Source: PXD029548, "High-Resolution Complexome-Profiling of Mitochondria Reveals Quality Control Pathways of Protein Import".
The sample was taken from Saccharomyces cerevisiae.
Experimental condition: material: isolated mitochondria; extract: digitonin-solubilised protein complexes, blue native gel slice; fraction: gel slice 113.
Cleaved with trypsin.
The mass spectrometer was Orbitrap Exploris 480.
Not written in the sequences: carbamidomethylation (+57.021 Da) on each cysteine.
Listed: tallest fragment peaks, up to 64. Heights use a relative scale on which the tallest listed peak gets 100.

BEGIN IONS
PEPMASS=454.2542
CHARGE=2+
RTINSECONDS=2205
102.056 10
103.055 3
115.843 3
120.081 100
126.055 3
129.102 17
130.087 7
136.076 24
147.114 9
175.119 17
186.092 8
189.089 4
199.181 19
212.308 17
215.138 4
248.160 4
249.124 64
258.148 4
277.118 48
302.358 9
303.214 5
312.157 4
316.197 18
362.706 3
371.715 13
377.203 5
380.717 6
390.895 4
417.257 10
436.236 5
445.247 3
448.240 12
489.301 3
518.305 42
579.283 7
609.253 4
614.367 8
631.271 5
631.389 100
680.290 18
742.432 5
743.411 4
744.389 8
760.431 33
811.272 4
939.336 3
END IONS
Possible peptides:
1) FELTNKR (0.99)
Modified residues: none; Formula: C40H66N12O12; Theoretical neutral mass: 906.4923 Da; Error: +1.7 ppm; Backbone bonds with an ion: 6 of 6; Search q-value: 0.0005; Source protein: Large ribosomal subunit protein bL27m (MRP7, P12687); Organism: Saccharomyces cerevisiae; Neutral mass: 906.494 Da; Order taken from the database: none
Fragment matches:
imm F	120.081
y5	631.389
a2	249.124
b2	277.118
y4	518.305
y6	760.431
y5++	316.197
y1	175.119
y6-H2O++	371.715
y3	417.257
imm E	102.056
y5-NH3	614.367
y6++	380.717
y2	303.214
internal LT	215.138
y6-NH3	743.411
prec-H2O++	445.247